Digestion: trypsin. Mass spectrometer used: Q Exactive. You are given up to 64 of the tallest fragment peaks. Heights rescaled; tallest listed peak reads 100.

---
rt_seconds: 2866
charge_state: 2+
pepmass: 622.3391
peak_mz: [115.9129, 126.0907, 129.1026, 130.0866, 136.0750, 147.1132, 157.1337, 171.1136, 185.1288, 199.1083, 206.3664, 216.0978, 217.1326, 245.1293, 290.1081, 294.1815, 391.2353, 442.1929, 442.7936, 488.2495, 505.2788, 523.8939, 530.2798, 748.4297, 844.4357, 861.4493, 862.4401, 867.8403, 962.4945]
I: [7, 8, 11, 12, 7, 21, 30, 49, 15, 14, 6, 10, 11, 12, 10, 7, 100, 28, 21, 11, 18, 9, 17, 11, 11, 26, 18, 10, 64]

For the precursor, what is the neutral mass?
The expression (m/z − 1.00728) × 2 evaluates to 1242.664 Da.

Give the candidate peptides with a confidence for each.
IAPTNEINPFK
Confidence in the match: confident

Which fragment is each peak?
129.1026 -> y1-H2O, 130.0866 -> y1-NH3, 147.1132 -> y1, 157.1337 -> a2, 171.1136 -> int. PT-CO, 185.1288 -> b2, 199.1083 -> int. PT, 216.0978 -> int. TN, 217.1326 -> int. PF-CO, 245.1293 -> int. PF, 294.1815 -> y2, 391.2353 -> y3, 442.1929 -> int. PTNE, 488.2495 -> y4-NH3, 505.2788 -> y4, 530.2798 -> y9++, 861.4493 -> y7, 962.4945 -> y8

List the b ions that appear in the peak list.
b2.